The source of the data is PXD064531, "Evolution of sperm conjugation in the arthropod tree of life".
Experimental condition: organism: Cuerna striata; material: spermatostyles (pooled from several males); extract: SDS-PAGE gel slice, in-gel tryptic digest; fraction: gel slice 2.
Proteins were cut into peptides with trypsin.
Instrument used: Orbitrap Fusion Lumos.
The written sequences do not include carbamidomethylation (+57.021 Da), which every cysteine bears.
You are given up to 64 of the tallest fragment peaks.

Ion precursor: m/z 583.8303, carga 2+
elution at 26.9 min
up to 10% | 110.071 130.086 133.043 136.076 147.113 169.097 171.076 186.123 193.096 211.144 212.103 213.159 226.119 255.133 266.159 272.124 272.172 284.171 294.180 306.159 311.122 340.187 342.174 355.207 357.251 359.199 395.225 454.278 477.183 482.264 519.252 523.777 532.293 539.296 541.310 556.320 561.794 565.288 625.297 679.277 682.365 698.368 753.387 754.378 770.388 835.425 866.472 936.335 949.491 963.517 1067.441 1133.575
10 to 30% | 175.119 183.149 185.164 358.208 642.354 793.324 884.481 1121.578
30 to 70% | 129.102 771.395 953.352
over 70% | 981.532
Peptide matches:
1. GKPIETSVAHK, probability 99%
Modifications: none
Mass error: +0.4 ppm
Bonds covered: 9 of 10
From protein: Amine oxidase domain-containing protein (g.28406, A0A1B6GBZ3)
Location: 175-185
Order not fixed by the main ion series: G1-K2
Peak labels:
* 110.071 = imm. H
* 129.102 = y_1-18
* 130.086 = y_1-17
* 147.113 = y_1
* 169.097 = b_2-17
* 183.149 = internal PI-28
* 186.123 = b_2
* 211.144 = internal PI
* 266.159 = y_2-18
* 284.171 = y_2
* 340.187 = internal PIE
* 355.207 = y_3
* 454.278 = y_4
* 482.264 = y_9-18^2
* 541.310 = y_5
* 642.354 = y_6
* 753.387 = y_7-18
* 754.378 = y_7-17
* 771.395 = y_7
* 866.472 = b_9-17
* 884.481 = y_8
* 963.517 = y_9-18
* 981.532 = y_9
Likely interfering peptide: VLCNCNTER/2 at m/z 583.26, with y_1 175.119, b_2 213.159, y_4 519.252, y_5 679.277, y_6 793.324, y_7 953.352